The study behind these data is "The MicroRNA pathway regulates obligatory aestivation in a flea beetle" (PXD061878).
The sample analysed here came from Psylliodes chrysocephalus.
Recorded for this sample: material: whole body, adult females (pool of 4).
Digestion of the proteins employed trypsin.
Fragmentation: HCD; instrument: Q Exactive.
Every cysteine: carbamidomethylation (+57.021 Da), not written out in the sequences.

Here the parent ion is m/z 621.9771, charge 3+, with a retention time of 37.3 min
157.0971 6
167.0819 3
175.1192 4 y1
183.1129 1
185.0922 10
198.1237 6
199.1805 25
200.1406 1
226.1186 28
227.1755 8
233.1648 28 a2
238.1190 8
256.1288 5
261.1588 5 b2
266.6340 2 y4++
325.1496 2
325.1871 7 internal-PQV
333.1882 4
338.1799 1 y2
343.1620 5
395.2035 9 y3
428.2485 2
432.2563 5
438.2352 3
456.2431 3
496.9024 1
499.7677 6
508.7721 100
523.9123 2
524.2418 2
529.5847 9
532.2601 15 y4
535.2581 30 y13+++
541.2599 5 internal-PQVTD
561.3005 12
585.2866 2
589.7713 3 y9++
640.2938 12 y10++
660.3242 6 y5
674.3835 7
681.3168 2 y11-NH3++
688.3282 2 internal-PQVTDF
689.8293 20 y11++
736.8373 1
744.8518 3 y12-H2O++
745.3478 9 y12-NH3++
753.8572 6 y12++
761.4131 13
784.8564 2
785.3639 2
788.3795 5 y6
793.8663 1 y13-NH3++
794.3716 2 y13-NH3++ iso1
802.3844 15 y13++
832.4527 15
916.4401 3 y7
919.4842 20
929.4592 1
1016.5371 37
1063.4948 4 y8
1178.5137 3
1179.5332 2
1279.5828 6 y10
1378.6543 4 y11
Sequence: FIPQVTDFQQQHGYR
Estimated confidence: leaning, 75%
Measured neutral mass: 1862.909 Da